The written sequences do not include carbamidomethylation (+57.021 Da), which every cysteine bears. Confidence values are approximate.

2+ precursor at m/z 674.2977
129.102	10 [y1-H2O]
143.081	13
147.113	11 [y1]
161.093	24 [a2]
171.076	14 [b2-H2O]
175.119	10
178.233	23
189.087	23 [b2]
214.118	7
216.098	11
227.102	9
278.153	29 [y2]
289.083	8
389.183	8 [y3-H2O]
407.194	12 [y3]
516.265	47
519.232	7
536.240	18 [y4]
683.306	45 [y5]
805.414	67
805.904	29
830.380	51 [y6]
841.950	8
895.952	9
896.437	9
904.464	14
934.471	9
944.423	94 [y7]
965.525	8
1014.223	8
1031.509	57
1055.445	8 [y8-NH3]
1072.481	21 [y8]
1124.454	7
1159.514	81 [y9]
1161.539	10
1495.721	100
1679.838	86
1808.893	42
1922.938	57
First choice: STSQNFFEEMK, probability 99%
PTMs: none
Molecular formula: C58H86N14O21S
Calculated monoisotopic mass: 1346.5813 Da
Precursor error: -0.3 ppm
Explained intensity: 41%
Bonds covered: 9 of 10
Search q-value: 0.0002
Protein match: Ubiquinone biosynthesis protein COQ4 homolog, mitochondrial (LOC113492579, A0A7E5VCA7)
Taxon: Trichoplusia ni
Precursor neutral mass: 1346.581 Da
Order taken from the database: S1-T2

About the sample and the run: The study's record names Spodoptera frugiperda and Trichoplusia ni. Sample details: strain: High Five; material: cells; extract: tryptic peptides, high pH reversed-phase prefractionated; method: MaxQuant Andromeda peak list, HCD FTMS. Protein digestion was performed with trypsin. Fragments with a clear isotope pattern were recalculated as singly charged ions.